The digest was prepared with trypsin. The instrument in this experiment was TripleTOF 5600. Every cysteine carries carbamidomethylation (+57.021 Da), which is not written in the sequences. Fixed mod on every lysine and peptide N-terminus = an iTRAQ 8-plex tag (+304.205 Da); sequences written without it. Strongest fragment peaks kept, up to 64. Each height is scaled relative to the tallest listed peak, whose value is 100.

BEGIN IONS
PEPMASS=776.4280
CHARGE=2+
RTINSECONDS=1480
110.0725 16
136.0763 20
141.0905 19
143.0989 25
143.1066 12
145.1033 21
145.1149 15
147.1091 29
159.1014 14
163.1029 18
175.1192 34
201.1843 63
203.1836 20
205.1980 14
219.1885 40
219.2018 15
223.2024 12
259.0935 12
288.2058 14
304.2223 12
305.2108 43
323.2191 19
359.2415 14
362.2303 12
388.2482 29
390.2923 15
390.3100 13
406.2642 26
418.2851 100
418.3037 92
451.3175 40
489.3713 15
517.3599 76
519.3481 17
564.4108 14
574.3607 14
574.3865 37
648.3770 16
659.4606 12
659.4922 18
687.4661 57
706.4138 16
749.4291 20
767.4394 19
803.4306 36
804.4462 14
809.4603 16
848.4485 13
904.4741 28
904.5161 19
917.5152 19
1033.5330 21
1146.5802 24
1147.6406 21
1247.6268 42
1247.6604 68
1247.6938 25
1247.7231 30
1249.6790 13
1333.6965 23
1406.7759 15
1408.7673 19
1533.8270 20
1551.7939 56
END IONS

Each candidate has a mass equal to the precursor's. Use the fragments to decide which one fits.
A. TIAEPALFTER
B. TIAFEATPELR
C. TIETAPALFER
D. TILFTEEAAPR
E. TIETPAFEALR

Option E.

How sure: secure, 99%
Annotated peaks:
175.1192 → y1
288.2058 → y2
305.2108 → intact tag
359.2415 → y3
406.2642 → b1
519.3481 → b2
648.3770 → b3
749.4291 → b4
767.4394 → precursor-H2O(2+)
803.4306 → y7
904.4741 → y8
917.5152 → b6
1033.5330 → y9